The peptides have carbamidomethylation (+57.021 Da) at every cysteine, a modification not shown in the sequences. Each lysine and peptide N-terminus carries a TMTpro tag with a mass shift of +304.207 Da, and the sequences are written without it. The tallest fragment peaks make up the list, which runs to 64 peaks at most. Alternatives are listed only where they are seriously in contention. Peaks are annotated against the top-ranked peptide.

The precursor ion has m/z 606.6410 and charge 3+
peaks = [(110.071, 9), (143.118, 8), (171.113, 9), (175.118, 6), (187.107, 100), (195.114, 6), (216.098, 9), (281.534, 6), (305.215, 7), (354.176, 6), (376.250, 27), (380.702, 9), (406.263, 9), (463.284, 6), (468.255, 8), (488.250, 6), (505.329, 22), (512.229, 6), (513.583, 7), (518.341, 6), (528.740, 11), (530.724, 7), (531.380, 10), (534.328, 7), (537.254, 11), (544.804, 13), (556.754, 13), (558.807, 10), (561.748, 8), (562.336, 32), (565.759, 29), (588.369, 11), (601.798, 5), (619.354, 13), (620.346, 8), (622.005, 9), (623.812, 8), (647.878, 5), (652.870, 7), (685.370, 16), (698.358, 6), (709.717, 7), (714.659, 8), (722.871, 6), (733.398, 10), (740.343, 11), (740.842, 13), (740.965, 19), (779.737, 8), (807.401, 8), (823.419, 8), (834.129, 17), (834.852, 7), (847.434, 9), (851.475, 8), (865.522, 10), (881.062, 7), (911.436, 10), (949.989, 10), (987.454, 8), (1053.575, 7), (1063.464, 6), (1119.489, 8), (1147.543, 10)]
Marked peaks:
- y2, 187.107
- b1, 376.250
- b2, 562.336
- b3, 619.354
- b4, 733.398
- b5, 847.434
- b8, 1147.543
- a2, 534.328
- whole tag, 305.215
Candidate: AWGNNQDGVVASQPA, 0.99
Mods: only the fixed ones
Elemental formula: C72[13C]7H121N21[15N]2O26
Monoisotopic mass: 1816.9029 Da
Precursor error: -0.9 ppm
Intensity explained: 30%
Cleavages seen: 7 of 14
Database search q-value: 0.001
Protein: Synaptosomal-associated protein 25 (SNAP25, P60880)
Protein positions: 104-118
Species: Homo sapiens

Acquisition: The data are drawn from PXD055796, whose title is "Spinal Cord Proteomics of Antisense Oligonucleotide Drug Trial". Organism of origin: Homo sapiens. Experimental condition: run type: fraction series; material: spinal cord tissue; extract: high-pH reversed-phase peptide fraction; fraction: 62. Digestion: trypsin. Tandem mass spectra were obtained on Orbitrap Astral by means of HCD fragmentation.